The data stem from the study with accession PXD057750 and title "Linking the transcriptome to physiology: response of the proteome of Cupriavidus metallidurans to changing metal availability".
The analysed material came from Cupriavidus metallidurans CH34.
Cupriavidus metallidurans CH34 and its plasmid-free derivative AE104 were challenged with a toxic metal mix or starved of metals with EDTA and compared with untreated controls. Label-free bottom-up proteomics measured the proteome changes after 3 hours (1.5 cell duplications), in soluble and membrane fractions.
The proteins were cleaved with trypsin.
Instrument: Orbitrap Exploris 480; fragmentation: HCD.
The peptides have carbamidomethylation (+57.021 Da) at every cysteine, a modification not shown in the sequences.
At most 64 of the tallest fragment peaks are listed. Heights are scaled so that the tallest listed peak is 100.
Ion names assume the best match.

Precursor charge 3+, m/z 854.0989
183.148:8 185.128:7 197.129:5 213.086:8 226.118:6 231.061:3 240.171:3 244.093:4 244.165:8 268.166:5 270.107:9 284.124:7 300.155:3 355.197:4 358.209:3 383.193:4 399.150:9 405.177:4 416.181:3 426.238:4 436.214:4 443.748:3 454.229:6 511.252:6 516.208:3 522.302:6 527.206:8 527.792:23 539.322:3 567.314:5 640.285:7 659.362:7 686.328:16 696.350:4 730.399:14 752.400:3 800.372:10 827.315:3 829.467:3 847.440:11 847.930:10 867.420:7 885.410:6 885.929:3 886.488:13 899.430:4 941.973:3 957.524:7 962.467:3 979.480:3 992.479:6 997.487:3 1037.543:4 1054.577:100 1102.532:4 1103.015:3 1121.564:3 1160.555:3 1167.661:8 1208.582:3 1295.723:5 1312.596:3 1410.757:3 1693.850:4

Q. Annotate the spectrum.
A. 185.128 = b2, 213.086 = internal DP, 226.118 = internal PAG, 231.061 = internal DD, 244.093 = internal DQ, 268.166 = internal GPI, 270.107 = internal DGP, 284.124 = internal DPA, 300.155 = b3, 383.193 = internal DGPI, 399.150 = internal DPAD, 436.214 = b5-H2O, 443.748 = y8^2, 454.229 = b5, 511.252 = internal PIAND, 522.302 = y4, 527.206 = internal PADDQ, 527.792 = y10^2, 539.322 = a6, 567.314 = b6, 659.362 = y5, 730.399 = y6, 752.400 = b8, 829.467 = y7, 847.440 = y16^2, 867.420 = b9, 886.488 = y8, 957.524 = y9, 997.487 = y19^2, 1037.543 = y10-NH3, 1054.577 = y10, 1167.661 = y11, 1295.723 = y12, 1410.757 = y13, 1693.850 = y16

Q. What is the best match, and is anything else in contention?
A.
#1 LADGPIANDPADDQLPAGVAHYIAR	very high, 99%

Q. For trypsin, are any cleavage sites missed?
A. There are none.

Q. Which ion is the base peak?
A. For m/z 1054.577, the assignment is y10: the last 10 residues (PAGVAHYIAR), charge 1+.

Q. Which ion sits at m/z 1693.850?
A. m/z 1693.850 is assigned as y16, that is, the last 16 residues (PADDQLPAGVAHYIAR), charge 1+.

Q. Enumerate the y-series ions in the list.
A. y4, y5, y6, y7, y8, y9, y10, y11, y12, y13, y16 and y19.